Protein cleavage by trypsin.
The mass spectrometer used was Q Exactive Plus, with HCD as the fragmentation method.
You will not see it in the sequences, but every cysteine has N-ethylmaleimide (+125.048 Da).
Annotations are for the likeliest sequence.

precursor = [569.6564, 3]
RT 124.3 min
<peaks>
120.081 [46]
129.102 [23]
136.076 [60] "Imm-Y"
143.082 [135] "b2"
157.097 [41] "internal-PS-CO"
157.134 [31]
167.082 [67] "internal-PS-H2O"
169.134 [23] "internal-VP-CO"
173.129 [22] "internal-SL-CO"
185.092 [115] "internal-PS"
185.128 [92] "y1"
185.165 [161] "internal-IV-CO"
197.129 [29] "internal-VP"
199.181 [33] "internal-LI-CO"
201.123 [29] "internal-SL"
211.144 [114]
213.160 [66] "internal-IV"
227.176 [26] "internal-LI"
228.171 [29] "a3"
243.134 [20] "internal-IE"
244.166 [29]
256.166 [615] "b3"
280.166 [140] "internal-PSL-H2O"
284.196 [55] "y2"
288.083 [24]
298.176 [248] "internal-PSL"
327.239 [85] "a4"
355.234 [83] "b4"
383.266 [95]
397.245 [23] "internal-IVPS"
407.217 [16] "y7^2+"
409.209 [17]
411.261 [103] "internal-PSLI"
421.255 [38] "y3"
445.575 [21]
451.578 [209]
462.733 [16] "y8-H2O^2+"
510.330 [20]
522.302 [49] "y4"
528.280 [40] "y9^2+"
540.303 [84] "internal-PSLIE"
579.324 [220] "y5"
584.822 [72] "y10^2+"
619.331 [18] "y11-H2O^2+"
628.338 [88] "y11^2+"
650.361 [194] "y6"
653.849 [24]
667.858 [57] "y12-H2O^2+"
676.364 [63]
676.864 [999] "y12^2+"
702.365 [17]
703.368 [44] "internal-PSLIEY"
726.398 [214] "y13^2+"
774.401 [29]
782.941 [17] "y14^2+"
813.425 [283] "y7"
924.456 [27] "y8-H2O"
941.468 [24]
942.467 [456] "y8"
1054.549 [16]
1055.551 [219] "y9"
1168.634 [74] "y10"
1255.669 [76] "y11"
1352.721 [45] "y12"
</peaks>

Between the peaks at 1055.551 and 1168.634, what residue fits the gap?
A difference of 113.083 is observed; it matches leucine or isoleucine (L/I), residue mass 113.084.

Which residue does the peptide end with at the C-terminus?
R, that is, arginine.

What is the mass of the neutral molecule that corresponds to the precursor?
From (m/z − 1.00728) × 3 we get 1705.947 Da.

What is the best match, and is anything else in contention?
AAIVPSLIEYAGTHVR(+10), probability 99%

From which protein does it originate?
Vacuolar protein sorting-associated protein 45 (Vps45, Q9VHB5), residues 420 to 435.

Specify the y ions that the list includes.
y1, y2, y3, y4, y5, y6, y7, y8, y9, y10, y11, y12, y13 and y14.